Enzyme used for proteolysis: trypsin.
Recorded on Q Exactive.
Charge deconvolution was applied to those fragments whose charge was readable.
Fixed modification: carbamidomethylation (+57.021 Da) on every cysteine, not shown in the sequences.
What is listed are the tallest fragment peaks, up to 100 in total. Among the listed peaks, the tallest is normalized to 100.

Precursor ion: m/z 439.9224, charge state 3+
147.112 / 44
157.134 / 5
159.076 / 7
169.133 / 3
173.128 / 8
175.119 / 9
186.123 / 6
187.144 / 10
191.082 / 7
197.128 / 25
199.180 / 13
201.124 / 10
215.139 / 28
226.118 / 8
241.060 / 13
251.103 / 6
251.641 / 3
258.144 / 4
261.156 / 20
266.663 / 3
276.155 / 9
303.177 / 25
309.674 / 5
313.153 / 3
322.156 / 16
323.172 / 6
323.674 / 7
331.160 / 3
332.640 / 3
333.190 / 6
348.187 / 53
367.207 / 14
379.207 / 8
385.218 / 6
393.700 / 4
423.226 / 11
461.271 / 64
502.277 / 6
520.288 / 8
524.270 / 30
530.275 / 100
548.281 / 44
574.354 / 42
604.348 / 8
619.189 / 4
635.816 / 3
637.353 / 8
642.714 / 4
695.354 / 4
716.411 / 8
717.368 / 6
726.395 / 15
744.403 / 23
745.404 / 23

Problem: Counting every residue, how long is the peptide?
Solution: Length: 11 residues.

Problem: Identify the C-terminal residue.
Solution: That is lysine (K).

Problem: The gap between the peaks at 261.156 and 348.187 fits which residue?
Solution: gap=87.031; residue=serine (S); residue mass=87.032

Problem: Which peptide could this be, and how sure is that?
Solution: {"EVRYPVILSNK": "very high"}

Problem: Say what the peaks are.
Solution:
147.112	y1
169.133	int(PV-CO)
197.128	int(PV)
201.124	a2
261.156	y2
323.172	b5 2+
331.160	y3-NH3
348.187	y3
367.207	b3-H2O
385.218	b3
461.271	y4
520.288	a4
530.275	b4-H2O
548.281	b4
574.354	y5
716.411	a6
726.395	b6-H2O
744.403	b6

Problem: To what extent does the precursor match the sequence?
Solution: The deviation from the calculated m/z of 439.9224 is +0.1 ppm.

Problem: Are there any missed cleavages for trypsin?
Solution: Yes: after R3 (1 in all).

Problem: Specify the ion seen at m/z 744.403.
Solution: The ion b6 gives the peak at m/z 744.403; it corresponds to the first 6 residues (EVRYPV), charge 1+.